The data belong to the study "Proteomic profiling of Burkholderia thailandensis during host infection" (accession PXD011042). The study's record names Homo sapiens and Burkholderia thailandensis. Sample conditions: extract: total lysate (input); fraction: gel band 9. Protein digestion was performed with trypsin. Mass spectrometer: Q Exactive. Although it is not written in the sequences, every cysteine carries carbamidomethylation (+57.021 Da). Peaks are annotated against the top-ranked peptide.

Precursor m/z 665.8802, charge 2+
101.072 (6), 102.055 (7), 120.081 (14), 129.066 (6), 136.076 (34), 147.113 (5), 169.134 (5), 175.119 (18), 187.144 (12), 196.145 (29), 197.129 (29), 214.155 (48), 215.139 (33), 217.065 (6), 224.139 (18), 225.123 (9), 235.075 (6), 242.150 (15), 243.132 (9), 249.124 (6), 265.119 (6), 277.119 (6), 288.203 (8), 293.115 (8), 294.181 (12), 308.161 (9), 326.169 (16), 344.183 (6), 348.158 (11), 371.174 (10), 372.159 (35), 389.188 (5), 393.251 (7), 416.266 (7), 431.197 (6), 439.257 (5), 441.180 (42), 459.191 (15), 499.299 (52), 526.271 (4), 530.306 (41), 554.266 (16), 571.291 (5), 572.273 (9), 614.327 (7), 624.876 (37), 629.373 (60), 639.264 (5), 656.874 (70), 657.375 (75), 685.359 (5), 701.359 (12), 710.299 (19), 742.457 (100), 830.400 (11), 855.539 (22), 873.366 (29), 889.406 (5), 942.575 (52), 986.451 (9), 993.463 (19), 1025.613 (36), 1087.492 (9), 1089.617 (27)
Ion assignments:
  175.12 y1 +R
  288.20 y2 +L
  416.27 y3 +Q
  530.31 y4 +N
  629.37 y5 +V
  742.46 y6 +L
  855.54 y7 +L
  942.58 y8 +S
  1089.62 y9 +M[+15.9949]
  242.15 b2 +QI
  389.19 b3 +M[+15.9949]
  1025.61 y9-CH4SO
  224.14 b2-H2O
  225.12 b2-NH3
  371.17 b3-H2O
  372.16 b3-NH3
  459.19 b4-NH3
  571.29 b5-H2O
  572.27 b5-NH3
  685.36 b6-NH3
  101.07 a1
  214.16 a2
  656.87 precursor-H2O^2
  217.07 internal-M[+15.9949]S-H2O
  235.08 internal-M[+15.9949]S
  348.16 internal-IM[+15.9949]S
  657.38 precursor-H2O^2+i
Ranked matches:
- QIM[+15.9949]SLLVNQLR	99%
Calculated mass: 1329.7439 Da
Error: +1.5 ppm
Matched intensity: 57%
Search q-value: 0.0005
Protein's organism: Burkholderia thailandensis
Observed mass: 1329.746 Da
Residues whose order the peaks leave open: Q1-I2